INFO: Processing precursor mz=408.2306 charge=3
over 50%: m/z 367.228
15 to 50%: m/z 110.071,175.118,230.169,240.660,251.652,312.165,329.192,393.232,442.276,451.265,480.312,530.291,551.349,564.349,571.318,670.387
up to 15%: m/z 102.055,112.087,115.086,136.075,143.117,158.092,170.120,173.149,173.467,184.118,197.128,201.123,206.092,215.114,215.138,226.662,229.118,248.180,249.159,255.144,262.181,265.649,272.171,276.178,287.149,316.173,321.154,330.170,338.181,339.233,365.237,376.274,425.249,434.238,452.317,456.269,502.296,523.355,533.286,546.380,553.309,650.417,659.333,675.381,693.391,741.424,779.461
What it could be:
1. (+229.16)-YHELLYR - 99%
PTMs: a TMT 6/10/11-plex tag on the N-terminus | Mass error: -0.8 ppm | Backbone bonds with an ion: 6 of 6 | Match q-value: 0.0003 | From protein: RBR-type E3 ubiquitin transferase (CTHT_0017500, G0S2K0) | Observed mass: 1221.670 Da
Fragment matches:
102.055 Imm-E
110.071 Imm-H
112.087 Imm-R-NH3
136.075 Imm-Y
158.092 y1-NH3
175.118 y1
230.169 whole tag
265.649 b2^2
321.154 y2-NH3
330.170 b3^2
338.181 y2
365.237 a1
393.232 b1
434.238 y3-NH3
451.265 y3
502.296 a2
530.291 b2
564.349 y4
659.333 b3
675.381 y5-H2O
693.391 y5
Likely interfering peptide: (+229.16)-HLAVELGPR, charge 3, m/z 407.58; its peaks: y2 272.171, y3 329.192, y4 442.276, b2 480.312, b3 551.349, y5 571.318, b4 650.417, y6 670.387, y7 741.424, b5 779.461

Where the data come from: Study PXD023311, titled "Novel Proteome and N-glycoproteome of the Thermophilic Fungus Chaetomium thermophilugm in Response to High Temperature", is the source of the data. Sample origin: Thermochaetoides thermophila. Sample conditions: strain: CGMCC 3.17990; material: mycelium; medium: CCM medium; time: 3 days growth; temperature: 30, 50 and 55 °C mixed in one TMT set; fraction: 11. The sample was digested using trypsin. Instrument used: Q Exactive Plus. Fragmentation used: HCD.